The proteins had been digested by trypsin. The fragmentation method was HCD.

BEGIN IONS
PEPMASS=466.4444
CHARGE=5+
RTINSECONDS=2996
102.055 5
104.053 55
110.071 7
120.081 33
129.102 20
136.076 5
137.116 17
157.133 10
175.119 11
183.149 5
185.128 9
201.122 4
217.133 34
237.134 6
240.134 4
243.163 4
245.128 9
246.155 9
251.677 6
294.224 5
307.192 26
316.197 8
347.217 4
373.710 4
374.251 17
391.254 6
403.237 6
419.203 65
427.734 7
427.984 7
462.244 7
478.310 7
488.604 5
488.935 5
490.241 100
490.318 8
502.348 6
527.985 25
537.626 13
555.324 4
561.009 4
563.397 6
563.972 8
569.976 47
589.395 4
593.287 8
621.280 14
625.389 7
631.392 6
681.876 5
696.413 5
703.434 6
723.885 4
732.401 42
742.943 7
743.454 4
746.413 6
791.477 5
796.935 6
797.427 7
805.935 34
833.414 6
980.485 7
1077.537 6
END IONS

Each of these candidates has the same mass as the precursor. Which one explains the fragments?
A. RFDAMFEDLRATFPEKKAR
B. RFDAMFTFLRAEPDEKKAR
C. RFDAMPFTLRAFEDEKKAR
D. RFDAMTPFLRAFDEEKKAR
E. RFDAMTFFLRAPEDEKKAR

Answer: C

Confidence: 0.99
Fragment matches: imm. E 102.055 | imm. M 104.053 | imm. F 120.081 | y1 175.119 | int PF-28 217.133 | y4-17^2+ 243.163 | int PF 245.128 | y2 246.155 | y4^2+ 251.677 | y5-18^2+ 307.192 | y5^2+ 316.197 | y6^2+ 373.710 | y3 374.251 | b3 419.203 | a4 462.244 | y12^3+ 488.604 | y12^3+ 13C 488.935 | b4 490.241 | y4 502.348 | y13^3+ 537.626 | y14^3+ 569.976 | a5 593.287 | b5 621.280 | y5 631.392 | y11^2+ 681.876 | y12-17^2+ 723.885 | y12^2+ 732.401 | y6 746.413 | y13-18^2+ 796.935 | y13-17^2+ 797.427 | y13^2+ 805.935 | b18^2+ 1077.537